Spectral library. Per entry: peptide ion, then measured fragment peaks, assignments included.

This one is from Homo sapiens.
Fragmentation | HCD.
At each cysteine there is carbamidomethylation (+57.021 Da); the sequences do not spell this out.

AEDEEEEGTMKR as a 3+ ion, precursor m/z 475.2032
102.055 : 35% <Imm-E>
110.061 : 2%
110.072 : 3%
128.071 : 2%
129.103 : 12%
130.050 : 3%
130.086 : 1%
136.076 : 11%
147.113 : 3%
152.650 : 2%
153.698 : 2%
155.082 : 21%
157.133 : 7%
173.092 : 75% <a2>
175.119 : 19% <y1>
181.061 : 7%
185.128 : 6%
187.144 : 11%
195.075 : 2%
199.071 : 3%
201.087 : 40% <b2>
203.256 : 1%
204.134 : 2%
215.139 : 3%
217.082 : 24% <internal-ED-CO>
218.079 : 2%
227.066 : 7% <internal-ED-H2O>
231.098 : 6% <internal-EE-CO>
241.082 : 8% <internal-EE-H2O>
245.077 : 32% <internal-ED>
253.495 : 2%
259.092 : 12% <internal-EE>
287.661 : 2% <y5-H2O++>
293.113 : 2%
303.214 : 3% <y2>
316.115 : 4% <b3>
327.624 : 4%
341.623 : 3%
348.160 : 2%
350.625 : 12%
351.597 : 2%
352.181 : 2% <y6-H2O++>
356.107 : 4% <internal-EDE-H2O>
361.186 : 2% <y6++>
361.686 : 2%
370.126 : 3%
374.118 : 9% <internal-EDE>
385.512 : 2%
387.197 : 3%
390.620 : 3%
399.135 : 8%
399.631 : 2%
401.144 : 2%
408.140 : 100%
410.208 : 2%
416.702 : 12% <y7-H2O++>
425.707 : 3% <y7++>
426.209 : 3% <y7++ isotope>
427.835 : 2%
434.258 : 3% <y3>
465.670 : 2%
472.219 : 2%
481.225 : 21% <y8-H2O++>
490.229 : 15% <y8++>
503.162 : 3% <internal-EDEE>
508.731 : 2%
535.303 : 3% <y4>
536.744 : 2%
545.747 : 14% <y9-H2O++>
554.752 : 11% <y9++>
592.322 : 32% <y5>
594.750 : 3%
603.757 : 2% <y10-NH3++>
605.273 : 13%
612.173 : 2%
612.263 : 37% <y10++>
667.776 : 7% <y11-H2O++>
668.276 : 8% <y11-NH3++>
676.780 : 6% <y11++>
677.287 : 7% <y11++ isotope>
688.193 : 2%
702.184 : 4%
703.356 : 3% <y6-H2O>
721.364 : 19% <y6>
832.388 : 2% <y7-H2O>
850.406 : 18% <y7>
909.386 : 2%
979.446 : 12% <y8>
Estimated probability: 0.90